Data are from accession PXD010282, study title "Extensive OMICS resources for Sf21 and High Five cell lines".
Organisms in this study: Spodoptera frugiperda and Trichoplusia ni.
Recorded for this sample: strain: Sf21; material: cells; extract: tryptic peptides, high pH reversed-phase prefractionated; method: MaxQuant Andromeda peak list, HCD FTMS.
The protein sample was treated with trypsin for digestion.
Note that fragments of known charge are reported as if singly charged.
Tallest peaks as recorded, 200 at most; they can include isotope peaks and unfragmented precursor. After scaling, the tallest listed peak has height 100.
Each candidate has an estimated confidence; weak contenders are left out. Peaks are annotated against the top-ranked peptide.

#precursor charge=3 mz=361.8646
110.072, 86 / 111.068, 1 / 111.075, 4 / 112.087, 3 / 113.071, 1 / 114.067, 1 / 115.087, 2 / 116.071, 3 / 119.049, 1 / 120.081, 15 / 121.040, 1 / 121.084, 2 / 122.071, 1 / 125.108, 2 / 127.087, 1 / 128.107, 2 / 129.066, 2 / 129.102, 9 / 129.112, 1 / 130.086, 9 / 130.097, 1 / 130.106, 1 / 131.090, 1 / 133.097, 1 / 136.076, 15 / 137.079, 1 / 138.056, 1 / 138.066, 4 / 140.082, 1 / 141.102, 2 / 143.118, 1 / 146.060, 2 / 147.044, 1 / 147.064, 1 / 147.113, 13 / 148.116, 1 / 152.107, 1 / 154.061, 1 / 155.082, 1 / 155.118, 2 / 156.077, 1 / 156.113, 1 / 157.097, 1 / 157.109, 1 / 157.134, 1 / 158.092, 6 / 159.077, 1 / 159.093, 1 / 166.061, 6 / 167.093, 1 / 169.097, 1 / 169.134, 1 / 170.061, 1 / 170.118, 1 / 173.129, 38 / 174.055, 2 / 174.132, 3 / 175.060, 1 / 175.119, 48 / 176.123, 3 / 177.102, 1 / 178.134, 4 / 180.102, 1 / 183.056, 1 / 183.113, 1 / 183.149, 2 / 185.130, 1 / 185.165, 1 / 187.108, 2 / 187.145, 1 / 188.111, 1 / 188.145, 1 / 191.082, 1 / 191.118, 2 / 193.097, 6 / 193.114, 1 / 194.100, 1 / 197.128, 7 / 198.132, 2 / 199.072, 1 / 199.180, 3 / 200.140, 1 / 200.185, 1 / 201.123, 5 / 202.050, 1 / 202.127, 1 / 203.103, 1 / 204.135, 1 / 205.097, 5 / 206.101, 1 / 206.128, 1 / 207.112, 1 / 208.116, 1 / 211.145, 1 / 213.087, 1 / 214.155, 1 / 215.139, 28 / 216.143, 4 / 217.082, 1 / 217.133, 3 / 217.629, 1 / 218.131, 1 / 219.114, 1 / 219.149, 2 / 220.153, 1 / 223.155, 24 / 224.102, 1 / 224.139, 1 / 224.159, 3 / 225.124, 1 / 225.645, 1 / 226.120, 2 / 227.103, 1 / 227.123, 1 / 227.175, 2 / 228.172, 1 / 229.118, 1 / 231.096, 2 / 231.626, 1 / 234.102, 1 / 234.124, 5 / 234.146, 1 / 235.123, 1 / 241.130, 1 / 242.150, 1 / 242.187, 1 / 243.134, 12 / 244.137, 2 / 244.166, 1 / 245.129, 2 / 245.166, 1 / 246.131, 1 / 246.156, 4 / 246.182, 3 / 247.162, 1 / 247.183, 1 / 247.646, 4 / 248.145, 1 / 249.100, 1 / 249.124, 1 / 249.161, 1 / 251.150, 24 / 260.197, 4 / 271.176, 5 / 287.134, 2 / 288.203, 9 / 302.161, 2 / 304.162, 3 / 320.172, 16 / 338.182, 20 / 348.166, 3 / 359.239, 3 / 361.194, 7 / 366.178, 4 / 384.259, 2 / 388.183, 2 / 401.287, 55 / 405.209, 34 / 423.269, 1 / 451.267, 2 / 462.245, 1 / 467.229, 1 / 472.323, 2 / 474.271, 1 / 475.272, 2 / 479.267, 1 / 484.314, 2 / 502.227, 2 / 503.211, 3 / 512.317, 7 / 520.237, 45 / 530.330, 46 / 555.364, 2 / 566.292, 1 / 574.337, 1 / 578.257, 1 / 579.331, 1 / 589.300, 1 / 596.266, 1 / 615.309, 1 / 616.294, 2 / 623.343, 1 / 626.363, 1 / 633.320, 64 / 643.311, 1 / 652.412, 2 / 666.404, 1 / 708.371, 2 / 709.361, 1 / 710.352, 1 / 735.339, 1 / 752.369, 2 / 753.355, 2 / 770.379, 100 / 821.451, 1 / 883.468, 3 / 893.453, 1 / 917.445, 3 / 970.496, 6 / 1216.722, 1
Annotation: 175.119 y_1 +R, 304.162 y_2 +E, 405.209 y_3 +T, 520.237 y_4 +D, 633.320 y_5 +I, 770.379 y_6 +H, 883.468 y_7 +L, 970.496 y_8 +S, 201.123 b_2 +LS, 451.267 b_4 +LH, 157.109 y_1-H2O, 158.092 y_1-NH3, 287.134 y_2-NH3, 388.183 y_3-NH3, 502.227 y_4-H2O, 503.211 y_4-NH3, 615.309 y_5-H2O, 616.294 y_5-NH3, 752.369 y_6-H2O, 753.355 y_6-NH3, 183.113 b_2-H2O, 217.133 b_4-H2O++, 173.129 a_2, 423.269 a_4, 199.072 int. DT-H2O, 203.103 int. TE-CO, 213.087 int. TE-H2O, 217.082 int. DT, 223.155 int. LH-CO, 229.118 int. ID, 231.096 int. TE, 251.150 int. LH, 320.172 int. SLH-H2O, 338.182 int. SLH, 366.178 int. HID, 110.072 imm. H, 112.087 imm. R-NH3, 129.112 imm. R, 111.075 imm. H iso1, 174.132 a_2 iso1, 176.123 y_1 iso1, 202.127 b_2 iso1, 224.159 int. LH-CO iso1
Rank 1: LSLHIDTER, very strong
Elemental formula: C46H78N14O16
Calculated monoisotopic mass: 1082.5720 Da
Error: -0.0 ppm
Intensity explained: 58%
Bond coverage: 8 of 8
Precursor neutral mass: 1082.572 Da